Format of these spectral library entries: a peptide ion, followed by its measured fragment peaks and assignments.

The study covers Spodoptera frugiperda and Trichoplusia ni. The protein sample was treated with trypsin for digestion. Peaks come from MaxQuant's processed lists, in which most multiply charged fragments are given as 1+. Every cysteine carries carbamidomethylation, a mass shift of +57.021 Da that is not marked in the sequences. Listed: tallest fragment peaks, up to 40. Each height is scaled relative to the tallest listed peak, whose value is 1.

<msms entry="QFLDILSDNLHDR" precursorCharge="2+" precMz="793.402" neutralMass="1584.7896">
<x>175.119 177.102 185.093 212.103 213.088 244.093 248.140 276.135 327.130 341.147 357.177 385.186 428.173 456.173 482.203 486.235 487.222 591.287 654.334 662.323 769.359 775.408 784.399 843.418 844.423 856.391 904.451 914.455 969.476 985.495 986.499 1001.466 1018.492 1082.559 1131.578 1197.587 1260.621 1310.670 1374.664 1568.775</x>
<intensity>0.127 0.084 0.111 0.104 0.114 0.125 0.128 0.089 0.130 0.115 0.087 0.136 0.090 0.370 0.095 0.114 0.153 0.141 0.155 0.387 0.086 0.300 0.103 0.084 0.137 0.412 0.259 0.182 0.532 0.105 0.271 0.113 1.000 0.224 0.478 0.351 0.212 0.324 0.136 0.129</intensity>
<ann>"y1" "" "" "" "" "" "a2" "b2" "" "" "" "y6 2+" "" "" "" "b4-H2O" "b4-NH3" "" "y5" "" "y6" "" "precursor-H2O 2+" "" "" "y7" "" "b8-H2O" "y8" "" "" "" "" "y9" "" "y10" "" "y11" "" ""</ann>
</msms>
Estimated probability: 99%

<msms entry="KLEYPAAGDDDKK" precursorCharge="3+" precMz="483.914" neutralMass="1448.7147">
<x>129.102 136.076 147.113 147.389 147.396 159.890 171.113 175.119 197.129 199.108 204.972 215.139 234.735 244.130 268.130 272.173 275.209 307.664 339.160 354.191 362.691 386.213 457.254 458.725 517.264 534.292 544.284 593.305 620.289 645.331 655.316 677.308 702.384 724.377 725.376 738.305 742.385 742.393 748.347 819.386</x>
<intensity>0.259 0.152 0.040 0.080 0.053 0.045 0.234 0.042 0.161 0.175 0.047 0.039 0.044 0.055 0.053 0.051 0.091 0.042 0.057 0.059 0.073 0.070 0.149 0.074 0.058 0.809 0.867 0.093 0.069 0.934 0.365 0.418 0.213 0.051 0.060 0.048 1.000 0.371 0.418 0.176</intensity>
<ann>"y1-H2O" "imm. Y" "y1" "" "" "" "" "" "" "" "" "" "" "y4-H2O 2+" "" "" "y2" "b5-NH3 2+" "y6 2+" "" "" "" "" "y9 2+" "b4-NH3" "b4" "" "" "y5" "" "" "y6" "b6" "" "" "" "" "" "y7" "y8"</ann>
</msms>
Estimated probability: 99%

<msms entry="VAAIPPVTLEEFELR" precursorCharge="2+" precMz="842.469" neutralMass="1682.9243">
<x>157.134 169.133 171.113 197.129 242.150 288.203 327.239 616.835 822.405 1036.536 1135.598 1232.659 1312.698 1329.706</x>
<intensity>0.027 0.019 0.085 0.028 0.174 0.021 0.037 0.020 0.017 0.085 0.033 0.093 0.042 1.000</intensity>
<ann>"" "internal-PV-CO" "b2" "internal-PV" "b3" "y2" "" "y10 2+" "y6" "y8" "y9" "y10" "y11-NH3" "y11"</ann>
</msms>
Estimated probability: 99%

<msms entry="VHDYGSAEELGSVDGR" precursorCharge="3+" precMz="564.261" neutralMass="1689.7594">
<x>200.139 201.087 209.881 232.141 233.141 233.814 237.134 241.081 259.093 330.138 347.167 352.159 446.235 457.254 515.224 533.267 546.491 554.819 572.271 573.263 590.290 641.270 659.284 677.261 695.292 703.374 712.308 730.316 786.429 797.397 814.409 832.405 833.419 859.363 899.515 960.425 970.394 988.402 1126.472 1396.752</x>
<intensity>0.061 0.029 0.016 0.250 0.016 0.018 0.077 0.030 0.031 0.027 0.083 0.058 0.060 0.041 0.031 0.184 0.019 0.025 0.033 0.026 1.000 0.082 0.100 0.017 0.017 0.231 0.082 0.216 0.071 0.032 0.022 0.069 0.030 0.321 0.069 0.025 0.031 0.566 0.020 0.021</intensity>
<ann>"" "internal-AE" "" "y2" "" "" "b2" "internal-EE-H2O" "internal-EE" "b6 2+" "y3" "b3" "y4" "" "b4" "y5" "" "" "y6-H2O" "y6-NH3" "y6" "b6-H2O" "b6" "" "" "y7" "b7-H2O" "b7" "" "" "y8-H2O" "y8" "" "b8" "" "" "b9-H2O" "b9" "" ""</ann>
</msms>
Estimated probability: 99%